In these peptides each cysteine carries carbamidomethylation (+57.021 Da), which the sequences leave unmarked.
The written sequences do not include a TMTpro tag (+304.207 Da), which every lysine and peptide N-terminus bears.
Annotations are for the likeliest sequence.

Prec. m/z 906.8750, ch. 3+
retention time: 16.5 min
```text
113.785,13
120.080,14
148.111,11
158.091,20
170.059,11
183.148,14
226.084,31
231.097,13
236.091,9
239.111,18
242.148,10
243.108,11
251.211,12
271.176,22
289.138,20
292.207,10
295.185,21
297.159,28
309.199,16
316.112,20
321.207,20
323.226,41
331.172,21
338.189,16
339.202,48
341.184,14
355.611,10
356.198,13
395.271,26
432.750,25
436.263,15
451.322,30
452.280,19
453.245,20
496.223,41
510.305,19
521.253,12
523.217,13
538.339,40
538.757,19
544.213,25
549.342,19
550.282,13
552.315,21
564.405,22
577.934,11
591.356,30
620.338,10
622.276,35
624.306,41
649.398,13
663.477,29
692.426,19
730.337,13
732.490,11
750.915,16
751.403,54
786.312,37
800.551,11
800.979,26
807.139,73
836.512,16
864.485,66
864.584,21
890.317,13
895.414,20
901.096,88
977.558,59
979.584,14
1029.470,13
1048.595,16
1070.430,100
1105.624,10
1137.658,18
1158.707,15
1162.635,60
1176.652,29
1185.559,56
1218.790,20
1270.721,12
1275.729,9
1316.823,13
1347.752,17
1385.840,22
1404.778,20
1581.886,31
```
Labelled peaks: {"internal IQP": 339.20, "b1": 436.26, "y1": 451.32, "internal PLQN": 453.25, "b2": 549.34, "y2": 564.41, "y3": 663.48, "y4-H2O": 732.49, "b4": 751.40, "b5": 864.49, "b6": 977.56, "b7": 1048.60, "b8": 1105.62, "b9": 1162.64, "y8": 1218.79, "b10": 1275.73}
Sequence: MISDLIAGGIQPLQNLSVLK 99%
Modifications: only the fixed ones; Elemental formula: C110[13C]14H214N26[15N]4O34S; Precursor mass error: +0.8 ppm; Matched intensity: 24%; Bonds covered: 13 of 19; Source protein: Maleylacetoacetate isomerase (GSTZ1, O43708); Location: 101-120; Order not fixed by the main ion series: S3-D4, Q11-P12, L13-S17

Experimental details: The sample under study is from Homo sapiens. Experimental condition: run type: fraction series; material: spinal cord tissue; extract: high-pH reversed-phase peptide fraction; fraction: 55. Proteins were subjected to digestion with trypsin. MS2 spectra: HCD, acquired on Orbitrap Astral.